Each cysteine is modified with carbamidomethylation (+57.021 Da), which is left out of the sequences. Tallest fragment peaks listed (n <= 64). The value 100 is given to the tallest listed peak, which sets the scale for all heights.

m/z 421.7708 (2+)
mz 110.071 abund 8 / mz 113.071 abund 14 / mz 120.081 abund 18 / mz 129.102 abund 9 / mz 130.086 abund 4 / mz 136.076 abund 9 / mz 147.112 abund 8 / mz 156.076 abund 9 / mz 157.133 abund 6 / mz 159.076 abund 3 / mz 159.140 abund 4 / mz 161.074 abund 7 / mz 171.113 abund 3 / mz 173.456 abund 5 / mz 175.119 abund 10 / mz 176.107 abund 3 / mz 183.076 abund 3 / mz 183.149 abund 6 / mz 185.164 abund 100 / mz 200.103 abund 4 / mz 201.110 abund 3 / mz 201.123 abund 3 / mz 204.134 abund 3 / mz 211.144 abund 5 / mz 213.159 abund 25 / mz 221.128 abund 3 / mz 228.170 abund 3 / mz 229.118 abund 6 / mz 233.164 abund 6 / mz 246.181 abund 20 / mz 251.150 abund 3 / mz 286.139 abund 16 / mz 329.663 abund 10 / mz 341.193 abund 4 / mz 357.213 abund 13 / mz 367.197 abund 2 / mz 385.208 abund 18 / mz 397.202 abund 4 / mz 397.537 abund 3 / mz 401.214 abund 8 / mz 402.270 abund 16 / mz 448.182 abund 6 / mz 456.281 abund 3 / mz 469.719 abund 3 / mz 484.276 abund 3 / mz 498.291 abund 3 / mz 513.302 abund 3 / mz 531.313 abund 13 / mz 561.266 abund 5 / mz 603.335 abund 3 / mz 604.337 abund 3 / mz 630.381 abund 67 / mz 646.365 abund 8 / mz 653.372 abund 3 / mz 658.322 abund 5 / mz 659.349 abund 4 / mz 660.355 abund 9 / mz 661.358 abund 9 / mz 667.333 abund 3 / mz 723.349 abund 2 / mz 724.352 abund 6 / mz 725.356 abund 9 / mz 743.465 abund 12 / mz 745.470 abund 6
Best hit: VIVEGVVK
Reliability: 0.99
Not ruled out: -
Elemental formula: C39H71N9O11
Matched intensity: 55%
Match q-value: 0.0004
Taxon: Escherichia coli
Neutral mass: 841.527 Da
Order not fixed by the main ion series: none
Peaks accounted for:
mz 110.071 abund 8 <none> / mz 113.071 abund 14 <none> / mz 120.081 abund 18 <none> / mz 129.102 abund 9 <y1-H2O> / mz 130.086 abund 4 <y1-NH3> / mz 136.076 abund 9 <none> / mz 147.112 abund 8 <y1> / mz 156.076 abund 9 <none> / mz 157.133 abund 6 <none> / mz 159.076 abund 3 <none> / mz 159.140 abund 4 <none> / mz 161.074 abund 7 <none> / mz 171.113 abund 3 <none> / mz 173.456 abund 5 <none> / mz 175.119 abund 10 <none> / mz 176.107 abund 3 <none> / mz 183.076 abund 3 <none> / mz 183.149 abund 6 <none> / mz 185.164 abund 100 <a2> / mz 200.103 abund 4 <none> / mz 201.110 abund 3 <none> / mz 201.123 abund 3 <internal VE-CO> / mz 204.134 abund 3 <none> / mz 211.144 abund 5 <none> / mz 213.159 abund 25 <b2> / mz 221.128 abund 3 <none> / mz 228.170 abund 3 <y2-H2O> / mz 229.118 abund 6 <internal VE> / mz 233.164 abund 6 <none> / mz 246.181 abund 20 <y2> / mz 251.150 abund 3 <none> / mz 286.139 abund 16 <internal VEG> / mz 329.663 abund 10 <none> / mz 341.193 abund 4 <none> / mz 357.213 abund 13 <none> / mz 367.197 abund 2 <none> / mz 385.208 abund 18 <internal VEGV> / mz 397.202 abund 4 <none> / mz 397.537 abund 3 <none> / mz 401.214 abund 8 <none> / mz 402.270 abund 16 <y4> / mz 448.182 abund 6 <none> / mz 456.281 abund 3 <none> / mz 469.719 abund 3 <none> / mz 484.276 abund 3 <none> / mz 498.291 abund 3 <b5> / mz 513.302 abund 3 <y5-H2O> / mz 531.313 abund 13 <y5> / mz 561.266 abund 5 <none> / mz 603.335 abund 3 <none> / mz 604.337 abund 3 <none> / mz 630.381 abund 67 <y6> / mz 646.365 abund 8 <none> / mz 653.372 abund 3 <none> / mz 658.322 abund 5 <none> / mz 659.349 abund 4 <none> / mz 660.355 abund 9 <none> / mz 661.358 abund 9 <none> / mz 667.333 abund 3 <none> / mz 723.349 abund 2 <none> / mz 724.352 abund 6 <none> / mz 725.356 abund 9 <none> / mz 743.465 abund 12 <y7> / mz 745.470 abund 6 <none>

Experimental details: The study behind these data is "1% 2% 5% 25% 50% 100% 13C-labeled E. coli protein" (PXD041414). Organism(s): Escherichia coli. Recorded for this sample: material: cells; medium: M9 minimal medium with glucose; extract: TCA-acetone protein extract, FASP tryptic digest; treatment: 13C-glucose labelling; dose: 5% 13C atom abundance. The digestion used trypsin. The mass spectrometer used was Orbitrap Fusion, with HCD as the fragmentation method.